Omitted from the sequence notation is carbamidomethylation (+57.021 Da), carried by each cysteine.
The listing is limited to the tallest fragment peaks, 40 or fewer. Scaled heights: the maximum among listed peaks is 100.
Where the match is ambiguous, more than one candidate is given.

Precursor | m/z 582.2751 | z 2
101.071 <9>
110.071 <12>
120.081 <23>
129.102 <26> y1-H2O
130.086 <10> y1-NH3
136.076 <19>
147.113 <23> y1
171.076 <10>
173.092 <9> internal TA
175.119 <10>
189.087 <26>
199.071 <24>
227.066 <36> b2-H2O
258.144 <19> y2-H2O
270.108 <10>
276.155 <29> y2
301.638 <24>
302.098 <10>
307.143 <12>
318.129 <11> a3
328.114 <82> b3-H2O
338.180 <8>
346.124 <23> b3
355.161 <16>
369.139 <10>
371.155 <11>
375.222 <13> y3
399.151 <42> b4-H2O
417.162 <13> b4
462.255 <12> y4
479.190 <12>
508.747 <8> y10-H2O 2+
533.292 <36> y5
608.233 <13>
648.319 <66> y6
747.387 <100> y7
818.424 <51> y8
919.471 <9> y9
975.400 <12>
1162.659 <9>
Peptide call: [+42.0106]-SDTAVDASVEK
Confidence: almost certain
Next best: none
Modified residues: acetylation on the N-terminus; Share of listed intensity explained: 69%; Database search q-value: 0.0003; Measured neutral mass: 1162.536 Da; Order not fixed by the main ion series: S1-D2

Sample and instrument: The biological source of the sample is Xenopus laevis. Sample details: material: calvaria bone (frontoparietal); time: stage NF60 (metamorphic tadpole). Protease used: trypsin. Instrument: Q Exactive HF-X. Processing: isotope clusters collapsed and converted to charge 1; other peaks left as measured.